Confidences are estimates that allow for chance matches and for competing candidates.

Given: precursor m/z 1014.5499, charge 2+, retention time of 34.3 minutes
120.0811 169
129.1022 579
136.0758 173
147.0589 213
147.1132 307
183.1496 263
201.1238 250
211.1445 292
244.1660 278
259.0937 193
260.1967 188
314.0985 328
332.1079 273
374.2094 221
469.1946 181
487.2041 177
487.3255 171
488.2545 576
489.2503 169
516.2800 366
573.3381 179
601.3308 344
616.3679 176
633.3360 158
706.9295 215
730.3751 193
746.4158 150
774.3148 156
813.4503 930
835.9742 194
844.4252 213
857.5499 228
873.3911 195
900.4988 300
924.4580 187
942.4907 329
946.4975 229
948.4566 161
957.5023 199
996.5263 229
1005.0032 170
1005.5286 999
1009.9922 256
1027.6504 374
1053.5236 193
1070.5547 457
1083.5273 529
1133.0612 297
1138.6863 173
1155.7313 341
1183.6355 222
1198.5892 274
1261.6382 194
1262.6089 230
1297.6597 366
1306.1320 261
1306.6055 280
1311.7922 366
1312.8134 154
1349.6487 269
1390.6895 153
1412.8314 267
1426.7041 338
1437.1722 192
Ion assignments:
1005.53	parent-H2O 2+
129.10	y1-H2O
1027.65	y9
1311.79	y12
1155.73	y10
147.11	y1
900.50	y16 2+
1412.83	y13
201.12	a2
857.55	y7
706.93	y13 2+
873.39	b8
835.97	y15 2+
260.20	y2
469.19	b4-H2O
487.20	b4
616.37	y5
1138.69	y10-NH3
487.33	y4
774.31	b7
Best match: EVEEETGVQGLKIENLLK, probability 99%
Molecular formula: C88H150N22O32
Theoretical neutral mass: 2027.0787 Da
Share of listed intensity explained: 33%
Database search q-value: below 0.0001
Protein match: NUDIX hydrolase (Celly_0568, F0RAL0)
Taxon: Cellulophaga lytica

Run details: Organisms in this study: Cellulophaga lytica and Pseudosulfitobacter pseudonitzschiae. Sample conditions: material: cells from agar colonies; medium: RMAR agar (1.2% agar). The proteins had been digested by trypsin. Peptides were fragmented with HCD and the spectra were recorded on Orbitrap Exploris 480.